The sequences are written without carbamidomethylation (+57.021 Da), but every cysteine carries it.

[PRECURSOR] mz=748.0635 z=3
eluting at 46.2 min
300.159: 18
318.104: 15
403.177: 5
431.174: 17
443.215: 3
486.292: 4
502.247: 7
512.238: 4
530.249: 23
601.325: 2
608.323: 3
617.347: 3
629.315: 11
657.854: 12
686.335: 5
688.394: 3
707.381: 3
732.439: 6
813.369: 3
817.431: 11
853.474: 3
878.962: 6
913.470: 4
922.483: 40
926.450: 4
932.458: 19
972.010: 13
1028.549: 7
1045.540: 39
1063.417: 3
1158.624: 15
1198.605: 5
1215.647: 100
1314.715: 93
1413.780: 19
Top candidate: GELVSDDLVVGIIDEAMNKPK (99%)
Mods: none | Formula: C97H164N24O34S | Precursor error: +5.5 ppm | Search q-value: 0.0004 | Neutral mass: 2241.169 Da
Labelled peaks: 300.159 is b3; 443.215 is int(DDLV); 608.323 is y11^2+; 617.347 is y5; 657.854 is y12^2+; 688.394 is y6; 707.381 is y13^2+; 817.431 is y7; 878.962 is y16^2+; 913.470 is y17-H2O^2+; 922.483 is y17^2+; 932.458 is y8; 972.010 is y18^2+; 1028.549 is y19^2+; 1045.540 is y9; 1158.624 is y10; 1198.605 is y11-NH3; 1215.647 is y11; 1314.715 is y12; 1413.780 is y13

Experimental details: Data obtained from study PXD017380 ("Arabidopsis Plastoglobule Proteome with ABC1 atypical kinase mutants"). Source organism: Arabidopsis thaliana. Recorded for this sample: strain: Col-0; time: 2.5 weeks growth; medium: soil, 16 hour photoperiod. Cleavage enzyme: trypsin. Mass spectrometer: Q Exactive.